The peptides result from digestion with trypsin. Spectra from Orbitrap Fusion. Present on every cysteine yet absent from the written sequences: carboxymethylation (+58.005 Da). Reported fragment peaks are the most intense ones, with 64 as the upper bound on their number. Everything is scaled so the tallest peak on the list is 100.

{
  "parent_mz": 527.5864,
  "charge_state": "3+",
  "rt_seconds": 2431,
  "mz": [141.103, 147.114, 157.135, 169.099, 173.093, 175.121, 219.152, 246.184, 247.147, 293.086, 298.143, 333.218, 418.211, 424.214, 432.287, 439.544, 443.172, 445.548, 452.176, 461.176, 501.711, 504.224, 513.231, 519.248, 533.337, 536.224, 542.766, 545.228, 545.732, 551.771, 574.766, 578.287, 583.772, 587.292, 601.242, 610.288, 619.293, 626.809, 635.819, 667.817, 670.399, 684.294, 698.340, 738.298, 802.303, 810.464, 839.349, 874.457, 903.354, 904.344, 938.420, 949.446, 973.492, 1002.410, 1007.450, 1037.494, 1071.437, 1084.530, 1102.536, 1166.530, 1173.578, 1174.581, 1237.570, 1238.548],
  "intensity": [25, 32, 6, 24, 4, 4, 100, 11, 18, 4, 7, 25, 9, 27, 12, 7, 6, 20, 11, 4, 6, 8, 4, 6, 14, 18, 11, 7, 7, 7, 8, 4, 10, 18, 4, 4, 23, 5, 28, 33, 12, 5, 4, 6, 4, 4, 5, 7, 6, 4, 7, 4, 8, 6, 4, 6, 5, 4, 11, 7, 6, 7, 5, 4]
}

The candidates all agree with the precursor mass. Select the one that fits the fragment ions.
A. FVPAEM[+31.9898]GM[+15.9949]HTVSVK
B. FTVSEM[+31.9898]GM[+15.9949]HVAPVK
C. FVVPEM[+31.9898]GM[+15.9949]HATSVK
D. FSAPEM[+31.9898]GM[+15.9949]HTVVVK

A = FVPAEM[+31.9898]GM[+15.9949]HTVSVK. The number of matched b and y ions is 15 for A, 2 for B, 5 for C and 2 for D.

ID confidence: 0.90
Peaks accounted for: 219.152 -> a2, 667.817 -> y12++, 147.114 -> y1, 635.819 -> y12-CH4SO++, 333.218 -> y3, 141.103 -> internal PA-CO, 169.099 -> internal PA, 619.293 -> y11++, 445.548 -> y12+++, 247.147 -> b2, 587.292 -> y11-CH4SO++, 533.337 -> y5, 670.399 -> y6, 432.287 -> y4, 246.184 -> y2, 1102.536 -> y10-CH4SO, 583.772 -> y10++, 973.492 -> y9-CH4SO, 574.766 -> y10-H2O++, 874.457 -> y8, 551.771 -> y10-CH4SO++, 1166.530 -> y10, 298.143 -> internal PAE, 1174.581 -> y11-CH4SO 13C, 1037.494 -> y9, 1173.578 -> y11-CH4SO, 519.248 -> y9++, 1237.570 -> y11, 610.288 -> y11-H2O++, 461.176 -> internal PAEM[+31.9898], 293.086 -> internal EM[+31.9898]